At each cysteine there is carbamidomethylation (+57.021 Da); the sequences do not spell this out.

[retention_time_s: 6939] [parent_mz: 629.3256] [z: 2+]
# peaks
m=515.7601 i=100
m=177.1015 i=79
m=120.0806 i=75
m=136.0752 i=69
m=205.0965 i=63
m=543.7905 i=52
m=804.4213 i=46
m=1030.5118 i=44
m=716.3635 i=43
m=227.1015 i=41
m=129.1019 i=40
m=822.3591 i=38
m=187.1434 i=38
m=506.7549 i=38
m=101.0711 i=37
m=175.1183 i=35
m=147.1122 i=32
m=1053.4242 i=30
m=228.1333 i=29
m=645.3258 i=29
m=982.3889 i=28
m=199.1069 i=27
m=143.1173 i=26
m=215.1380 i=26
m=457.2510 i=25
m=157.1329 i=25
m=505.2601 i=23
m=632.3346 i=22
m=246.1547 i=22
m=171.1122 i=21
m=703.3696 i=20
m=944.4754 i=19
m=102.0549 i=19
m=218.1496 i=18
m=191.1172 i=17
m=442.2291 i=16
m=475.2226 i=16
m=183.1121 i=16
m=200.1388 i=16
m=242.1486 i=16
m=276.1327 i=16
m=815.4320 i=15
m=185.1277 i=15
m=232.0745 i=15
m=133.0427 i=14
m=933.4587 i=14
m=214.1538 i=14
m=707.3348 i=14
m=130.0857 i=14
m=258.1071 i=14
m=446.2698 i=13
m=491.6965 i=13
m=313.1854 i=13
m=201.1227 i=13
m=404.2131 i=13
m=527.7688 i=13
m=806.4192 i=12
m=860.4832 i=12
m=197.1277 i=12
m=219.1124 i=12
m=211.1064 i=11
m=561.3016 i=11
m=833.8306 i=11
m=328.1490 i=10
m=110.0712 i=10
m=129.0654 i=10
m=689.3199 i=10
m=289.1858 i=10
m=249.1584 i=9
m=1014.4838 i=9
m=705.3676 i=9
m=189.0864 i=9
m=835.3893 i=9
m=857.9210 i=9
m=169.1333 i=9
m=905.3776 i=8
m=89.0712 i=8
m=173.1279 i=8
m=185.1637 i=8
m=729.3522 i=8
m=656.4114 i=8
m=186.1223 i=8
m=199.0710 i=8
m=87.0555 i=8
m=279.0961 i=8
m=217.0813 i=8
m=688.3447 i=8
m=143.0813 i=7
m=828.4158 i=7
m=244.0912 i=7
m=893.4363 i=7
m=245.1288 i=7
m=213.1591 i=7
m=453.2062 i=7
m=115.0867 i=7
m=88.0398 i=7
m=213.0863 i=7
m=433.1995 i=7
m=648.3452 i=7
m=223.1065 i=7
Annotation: 175.12 -> y1, 246.15 -> y2, 446.27 -> y4, 561.30 -> y5, 632.33 -> y6, 703.37 -> y7, 804.42 -> y8, 933.46 -> y9, 1030.51 -> y10, 515.76 -> y10 2+, 228.13 -> b2, 506.75 -> y10-H2O 2+, 211.11 -> b2-NH3, 200.14 -> a2, 258.11 -> internal AAD, 328.15 -> internal PET, 87.06 -> immonium N, 88.04 -> immonium D, 102.05 -> immonium E
What it could be: {"LNPETAADLSAR": 0.99}
Formula: C52H88N16O20; Precursor error: +0.5 ppm; Explained intensity: 24%; Bond coverage: 9 of 11; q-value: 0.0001; Order taken from the database: L1-N2, L9-S10

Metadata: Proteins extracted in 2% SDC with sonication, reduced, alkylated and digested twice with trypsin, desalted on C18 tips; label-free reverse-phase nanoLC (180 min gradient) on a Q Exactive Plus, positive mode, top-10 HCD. Sample conditions: organism: Synechococcus; treatment: cyanophage infection. Protease: trypsin. The technique used to fragment the peptides was HCD.